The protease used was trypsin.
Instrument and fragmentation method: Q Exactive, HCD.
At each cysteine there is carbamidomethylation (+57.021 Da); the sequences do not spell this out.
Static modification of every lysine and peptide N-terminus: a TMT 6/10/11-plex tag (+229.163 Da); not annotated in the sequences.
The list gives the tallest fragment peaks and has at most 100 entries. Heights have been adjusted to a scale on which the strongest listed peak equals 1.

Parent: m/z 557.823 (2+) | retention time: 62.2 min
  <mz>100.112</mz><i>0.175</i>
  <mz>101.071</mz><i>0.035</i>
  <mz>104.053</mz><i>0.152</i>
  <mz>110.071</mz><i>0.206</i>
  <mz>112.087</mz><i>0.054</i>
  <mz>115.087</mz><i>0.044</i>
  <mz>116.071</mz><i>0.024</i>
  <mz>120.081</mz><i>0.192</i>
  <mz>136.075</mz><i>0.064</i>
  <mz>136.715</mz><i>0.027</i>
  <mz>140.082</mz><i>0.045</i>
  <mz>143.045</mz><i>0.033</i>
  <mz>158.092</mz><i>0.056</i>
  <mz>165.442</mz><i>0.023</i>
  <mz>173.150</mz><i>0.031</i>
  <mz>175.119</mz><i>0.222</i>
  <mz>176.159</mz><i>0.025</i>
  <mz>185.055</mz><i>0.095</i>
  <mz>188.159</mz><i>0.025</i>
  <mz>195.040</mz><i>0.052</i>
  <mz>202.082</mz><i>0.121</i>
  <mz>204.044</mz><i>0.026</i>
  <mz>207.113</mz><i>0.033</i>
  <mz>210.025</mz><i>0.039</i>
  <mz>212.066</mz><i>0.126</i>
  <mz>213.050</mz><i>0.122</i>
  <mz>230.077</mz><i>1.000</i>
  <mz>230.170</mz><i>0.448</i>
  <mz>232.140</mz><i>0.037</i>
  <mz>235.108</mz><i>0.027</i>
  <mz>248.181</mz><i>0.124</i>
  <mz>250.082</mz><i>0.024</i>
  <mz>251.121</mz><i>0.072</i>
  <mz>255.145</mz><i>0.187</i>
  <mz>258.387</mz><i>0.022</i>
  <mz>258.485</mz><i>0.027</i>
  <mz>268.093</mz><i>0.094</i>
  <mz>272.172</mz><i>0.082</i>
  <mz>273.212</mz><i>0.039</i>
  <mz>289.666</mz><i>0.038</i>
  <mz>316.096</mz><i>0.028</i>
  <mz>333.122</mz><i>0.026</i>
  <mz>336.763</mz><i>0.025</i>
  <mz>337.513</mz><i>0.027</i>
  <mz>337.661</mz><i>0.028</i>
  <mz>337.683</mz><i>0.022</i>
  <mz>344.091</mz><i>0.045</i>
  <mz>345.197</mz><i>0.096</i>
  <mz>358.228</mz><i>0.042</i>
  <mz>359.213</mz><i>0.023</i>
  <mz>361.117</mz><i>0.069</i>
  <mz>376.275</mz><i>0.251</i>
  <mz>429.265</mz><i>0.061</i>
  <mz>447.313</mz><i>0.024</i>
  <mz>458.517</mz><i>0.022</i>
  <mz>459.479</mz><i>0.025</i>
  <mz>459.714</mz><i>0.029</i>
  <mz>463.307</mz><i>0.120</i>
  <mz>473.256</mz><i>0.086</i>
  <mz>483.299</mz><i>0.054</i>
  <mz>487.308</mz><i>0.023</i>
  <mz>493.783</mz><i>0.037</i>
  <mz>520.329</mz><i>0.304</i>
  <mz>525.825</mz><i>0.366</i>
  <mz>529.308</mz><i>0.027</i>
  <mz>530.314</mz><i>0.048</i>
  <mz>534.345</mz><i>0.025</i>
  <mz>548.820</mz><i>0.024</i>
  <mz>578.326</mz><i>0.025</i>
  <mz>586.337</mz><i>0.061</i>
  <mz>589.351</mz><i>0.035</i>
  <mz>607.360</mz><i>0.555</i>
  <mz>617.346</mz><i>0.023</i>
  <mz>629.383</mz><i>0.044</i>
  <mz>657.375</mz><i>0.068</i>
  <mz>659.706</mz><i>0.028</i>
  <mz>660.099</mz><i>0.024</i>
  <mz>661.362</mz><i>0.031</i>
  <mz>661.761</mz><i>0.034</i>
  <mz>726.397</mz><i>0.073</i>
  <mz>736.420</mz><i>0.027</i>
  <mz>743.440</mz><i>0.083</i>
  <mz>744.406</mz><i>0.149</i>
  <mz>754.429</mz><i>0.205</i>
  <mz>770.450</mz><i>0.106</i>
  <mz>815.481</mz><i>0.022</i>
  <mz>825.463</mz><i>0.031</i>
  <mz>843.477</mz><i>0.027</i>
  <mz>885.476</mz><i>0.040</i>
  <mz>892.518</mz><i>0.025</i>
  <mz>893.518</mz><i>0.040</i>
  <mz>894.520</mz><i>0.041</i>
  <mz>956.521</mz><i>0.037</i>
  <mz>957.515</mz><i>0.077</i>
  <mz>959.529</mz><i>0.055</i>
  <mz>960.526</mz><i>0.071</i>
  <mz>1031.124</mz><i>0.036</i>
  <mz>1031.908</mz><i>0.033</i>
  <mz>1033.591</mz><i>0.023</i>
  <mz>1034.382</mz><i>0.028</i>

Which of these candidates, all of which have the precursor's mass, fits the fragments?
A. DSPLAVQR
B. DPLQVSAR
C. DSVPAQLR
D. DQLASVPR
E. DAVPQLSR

The answer is D. b and y ions with a match: 3 for A, 3 for B, 4 for C, 10 for D and 3 for E.

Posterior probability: 0.99
Ions assigned:
101.071: imm(Q)
112.087: imm(R-NH3)
158.092: y1-NH3
175.119: y1
230.170: intact tag
255.145: y2-NH3
272.172: y2
345.197: b1
473.256: b2
529.308: y5
548.820: p-H2O++
586.337: b3
629.383: a4
657.375: b4
726.397: b5-H2O
744.406: b5
770.450: y7
815.481: a6
825.463: b6-H2O
843.477: b6